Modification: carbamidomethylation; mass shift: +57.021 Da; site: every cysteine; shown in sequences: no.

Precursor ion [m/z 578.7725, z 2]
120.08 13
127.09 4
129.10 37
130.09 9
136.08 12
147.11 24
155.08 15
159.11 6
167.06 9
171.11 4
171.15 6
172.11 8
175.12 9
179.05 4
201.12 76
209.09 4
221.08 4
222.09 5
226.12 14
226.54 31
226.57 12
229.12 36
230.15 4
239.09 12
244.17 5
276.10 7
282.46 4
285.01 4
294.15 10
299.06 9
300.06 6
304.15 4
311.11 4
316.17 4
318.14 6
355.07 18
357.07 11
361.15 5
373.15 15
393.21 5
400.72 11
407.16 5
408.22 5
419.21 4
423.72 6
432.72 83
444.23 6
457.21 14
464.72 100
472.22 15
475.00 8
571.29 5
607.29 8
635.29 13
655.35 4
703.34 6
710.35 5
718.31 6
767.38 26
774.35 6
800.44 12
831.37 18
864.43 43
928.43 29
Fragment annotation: y1 at 147.11, y2 at 294.15, y3 at 457.21, y6 at 774.35, y7 at 831.37, y8 at 928.43, y8++ at 464.72, b2 at 229.12, y1-H2O at 129.10, y1-NH3 at 130.09, y2-CH4SO at 230.15, y3-CH4SO at 393.21, y6-CH4SO at 710.35, y7-CH4SO at 767.38, y8-CH4SO at 864.43, y8-CH4SO++ at 432.72, a2 at 201.12, int(PGA) at 226.12, int(GAM(ox)) at 276.10, int(PGAM(ox)) at 373.15, int(PGAM(ox)V) at 472.22, int(PGAM(ox)VY) at 635.29, imm Y at 136.08
Suggested sequence: VEPGAM(ox)VYM(ox)K
ID confidence: near certain, 99%
Molecular formula: C50H81N11O16S2
Precursor error: +0.0 ppm
Share of listed intensity explained: 66%
Cleavages seen: 6 of 9
Source protein: TIGR00266 family protein (CBS1_04725, A0ABX5QRW5)
Residues: 26-35
Taxon: Fervidobacterium changbaicum
Precursor neutral mass: 1155.530 Da
Order taken from the database: V1-E2, A5-V7

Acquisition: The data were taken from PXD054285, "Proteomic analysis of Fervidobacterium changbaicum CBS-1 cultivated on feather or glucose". organism=Fervidobacterium changbaicum. The sample: strain: CBS-1; genome: CP026721. Digestion protease: trypsin. Instrument of acquisition: Orbitrap Exploris 480.